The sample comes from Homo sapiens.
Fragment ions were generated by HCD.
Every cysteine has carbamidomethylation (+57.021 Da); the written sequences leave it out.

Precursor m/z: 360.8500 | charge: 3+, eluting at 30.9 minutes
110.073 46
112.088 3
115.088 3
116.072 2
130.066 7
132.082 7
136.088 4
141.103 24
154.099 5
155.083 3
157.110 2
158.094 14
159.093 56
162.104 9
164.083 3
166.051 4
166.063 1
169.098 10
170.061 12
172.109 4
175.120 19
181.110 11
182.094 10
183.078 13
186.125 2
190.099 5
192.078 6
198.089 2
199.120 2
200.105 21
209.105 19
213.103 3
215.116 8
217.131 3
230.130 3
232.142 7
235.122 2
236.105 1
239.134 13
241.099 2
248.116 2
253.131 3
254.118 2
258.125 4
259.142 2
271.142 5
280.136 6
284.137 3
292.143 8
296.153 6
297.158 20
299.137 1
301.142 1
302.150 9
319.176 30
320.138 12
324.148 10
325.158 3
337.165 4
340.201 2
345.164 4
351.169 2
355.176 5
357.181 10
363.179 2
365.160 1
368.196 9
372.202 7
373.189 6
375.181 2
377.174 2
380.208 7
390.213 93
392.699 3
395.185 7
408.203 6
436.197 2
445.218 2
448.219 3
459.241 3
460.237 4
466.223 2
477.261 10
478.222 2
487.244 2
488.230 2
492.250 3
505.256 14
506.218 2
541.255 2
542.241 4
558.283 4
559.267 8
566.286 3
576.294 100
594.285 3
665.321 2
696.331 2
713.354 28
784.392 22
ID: PAQAHWASGR (confidence 0.99)
Modifications: none
Chemical formula: C47H69N17O13
Calculated monoisotopic mass: 1079.5261 Da
Share of listed intensity explained: 77%
Bonds covered: 9 of 9
Protein: Arf-GAP with SH3 domain, ANK repeat and PH domain-containing protein 3 (ASAP3, Q8TDY4)
Protein positions: 716-725
Taxon: Homo sapiens
What each peak is: 175.120 is y1+ | 232.142 is y2+ | 319.176 is y3+ | 390.213 is y4+ | 576.294 is y5+ | 713.354 is y6+ | 357.181 is y6++ | 784.392 is y7+ | 392.699 is y7++ | 492.250 is y9++ | 169.098 is b2+ | 297.158 is b3+ | 368.196 is b4+ | 505.256 is b5+ | 253.131 is b5++ | 157.110 is y1-H2O+ | 158.094 is y1-NH3+ | 215.116 is y2-NH3+ | 302.150 is y3-NH3+ | 372.202 is y4-H2O+ | 373.189 is y4-NH3+ | 558.283 is y5-H2O+ | 559.267 is y5-NH3+ | 280.136 is y5-NH3++ | 696.331 is y6-NH3+ | 448.219 is y8-NH3++ | 351.169 is b4-NH3+ | 487.244 is b5-H2O+ | 488.230 is b5-NH3+ | 337.165 is b6-H2O++ | 141.103 is a2+ | 340.201 is a4+ | 477.261 is a5+ | 355.176 is p-NH3+++ | 172.109 is int AQ-CO | 181.110 is int AH-CO | 200.105 is int AQ | 209.105 is int AH | 230.130 is int WA-CO | 258.125 is int WA | 271.142 is int AQA | 296.153 is int HW-CO | 324.148 is int HW | 395.185 is int AHW | 408.203 is int AQAH | 466.223 is int AHWA | 110.073 is Imm-H | 112.088 is Imm-R-NH3 | 159.093 is Imm-W